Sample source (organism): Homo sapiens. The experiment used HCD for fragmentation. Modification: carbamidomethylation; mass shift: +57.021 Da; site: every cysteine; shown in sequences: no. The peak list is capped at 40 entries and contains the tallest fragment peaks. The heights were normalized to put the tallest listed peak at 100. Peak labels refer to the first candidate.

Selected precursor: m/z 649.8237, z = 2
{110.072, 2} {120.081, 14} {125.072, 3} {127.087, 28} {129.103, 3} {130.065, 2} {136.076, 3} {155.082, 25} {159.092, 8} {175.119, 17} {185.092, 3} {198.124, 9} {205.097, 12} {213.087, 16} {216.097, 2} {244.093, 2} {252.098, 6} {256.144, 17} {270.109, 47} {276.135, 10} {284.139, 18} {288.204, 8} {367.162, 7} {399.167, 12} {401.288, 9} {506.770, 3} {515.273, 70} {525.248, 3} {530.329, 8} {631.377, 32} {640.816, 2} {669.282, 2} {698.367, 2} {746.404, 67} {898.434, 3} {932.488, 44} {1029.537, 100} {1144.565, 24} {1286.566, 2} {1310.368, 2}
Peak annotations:
- y1, 175.119
- y2, 288.204
- y3, 401.288
- y4, 530.329
- y5, 631.377
- y6, 746.404
- y7, 932.488
- y8, 1029.537
- y8^2+, 515.273
- y9, 1144.565
- b2, 155.082
- b3, 270.109
- b4, 367.162
- b3-H2O, 252.098
- a2, 127.087
- precursor-H2O^2+, 640.816
- PD-CO internal, 185.092
- PD internal, 213.087
- PW-CO internal, 256.144
- PW internal, 284.139
- DPW internal, 399.167
- imm. W, 159.092
Proposed sequence: GPDPWDTEILR
Conf.: 99%
Competing matches: none
Mods: none | Chemical formula: C58H87N15O19 | Share of listed intensity explained: 87% | Protein: Zinc finger protein 621 (ZNF621, Q6ZSS3) | Residues: 72-82 | Taxon: Homo sapiens | Observed mass: 1297.633 Da | Order not fixed by the main ion series: G1-P2